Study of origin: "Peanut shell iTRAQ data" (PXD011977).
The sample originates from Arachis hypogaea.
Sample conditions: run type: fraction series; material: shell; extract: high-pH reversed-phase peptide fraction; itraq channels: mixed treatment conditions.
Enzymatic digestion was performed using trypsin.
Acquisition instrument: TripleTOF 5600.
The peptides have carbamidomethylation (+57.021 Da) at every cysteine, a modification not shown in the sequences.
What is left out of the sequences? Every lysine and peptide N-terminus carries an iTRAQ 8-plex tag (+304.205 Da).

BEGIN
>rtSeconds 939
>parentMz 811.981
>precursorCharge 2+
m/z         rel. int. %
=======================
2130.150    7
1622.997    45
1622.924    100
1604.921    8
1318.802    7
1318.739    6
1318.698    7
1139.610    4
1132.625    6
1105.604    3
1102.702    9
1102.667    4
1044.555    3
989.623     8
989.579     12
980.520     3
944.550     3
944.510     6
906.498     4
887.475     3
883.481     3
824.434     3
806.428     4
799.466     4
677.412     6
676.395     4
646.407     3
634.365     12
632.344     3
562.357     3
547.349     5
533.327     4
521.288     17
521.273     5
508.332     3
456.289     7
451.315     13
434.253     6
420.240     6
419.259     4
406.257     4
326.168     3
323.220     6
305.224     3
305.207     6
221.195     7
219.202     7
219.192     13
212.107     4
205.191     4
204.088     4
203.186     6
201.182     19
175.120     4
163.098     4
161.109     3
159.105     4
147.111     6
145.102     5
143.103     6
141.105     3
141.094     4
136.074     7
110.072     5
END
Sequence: TDLPNVVEK
How sure: probable
Mods: only the fixed ones
Molecular formula: C58[13C]14H123N17[15N]2O22
Backbone bonds with an ion: 4 of 8
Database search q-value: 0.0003
Neutral mass: 1621.947 Da
Identified fragments: 451.32 y1 | 989.58 y6 | 1102.67 y7 | 406.26 b1 | 521.29 b2 | 634.37 b3